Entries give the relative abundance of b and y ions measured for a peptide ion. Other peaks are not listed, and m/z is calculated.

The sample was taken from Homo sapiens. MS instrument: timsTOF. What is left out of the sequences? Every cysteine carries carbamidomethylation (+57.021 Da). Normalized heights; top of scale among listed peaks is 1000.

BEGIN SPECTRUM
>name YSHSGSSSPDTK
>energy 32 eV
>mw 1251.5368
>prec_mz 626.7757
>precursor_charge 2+
mz;RelativeIntensity;assignment
248.160;958;y(2)
388.162;705;b(3)
460.240;895;y(4)
475.194;853;b(4)
532.215;432;b(5)
634.304;621;y(6)
706.279;800;b(7)
721.336;1000;y(7)
778.358;1000;y(8)
793.311;474;b(8)
865.390;958;y(9)
1002.449;421;y(10)
1005.391;663;b(10)
1106.438;631;b(11)
END SPECTRUM

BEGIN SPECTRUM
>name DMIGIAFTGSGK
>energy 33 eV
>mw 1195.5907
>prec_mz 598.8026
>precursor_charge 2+
mz;RelativeIntensity;assignment
247.075;294;b(2)
348.188;373;y(4)
360.159;460;b(3)
417.180;290;b(4)
449.235;368;y(5)
596.304;167;y(6)
667.341;557;y(7)
780.425;377;y(8)
837.446;1000;y(9)
950.531;136;y(10)
END SPECTRUM

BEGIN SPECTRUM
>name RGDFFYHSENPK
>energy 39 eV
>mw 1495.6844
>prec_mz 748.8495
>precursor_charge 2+
mz;RelativeIntensity;assignment
244.166;489;y(2)
329.157;724;b(3)
574.283;1000;y(5)
623.294;532;b(5)
923.416;521;b(7)
1253.533;542;b(10)
1283.569;925;y(10)
END SPECTRUM

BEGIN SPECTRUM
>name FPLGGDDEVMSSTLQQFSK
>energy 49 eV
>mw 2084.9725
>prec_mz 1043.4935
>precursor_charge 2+
mz;RelativeIntensity;assignment
415.234;750;b(4)
509.272;816;y(4)
587.282;619;b(6)
637.330;145;y(5)
702.309;684;b(7)
750.414;1000;y(6)
831.352;355;b(8)
930.420;605;b(9)
1025.526;921;y(9)
1156.567;566;y(10)
1235.525;750;b(12)
1255.635;276;y(11)
1384.678;710;y(12)
END SPECTRUM

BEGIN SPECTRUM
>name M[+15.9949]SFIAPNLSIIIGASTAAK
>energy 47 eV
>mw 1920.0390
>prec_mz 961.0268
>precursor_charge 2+
mz;RelativeIntensity;assignment
235.075;432;b(2)
382.143;1000;b(3)
477.267;148;y(5)
495.227;821;b(4)
566.264;451;b(5)
605.325;426;y(7)
777.360;352;b(7)
831.493;525;y(9)
1031.609;376;y(11)
1144.694;352;y(12)
1203.644;407;b(11)
1355.789;198;y(14)
END SPECTRUM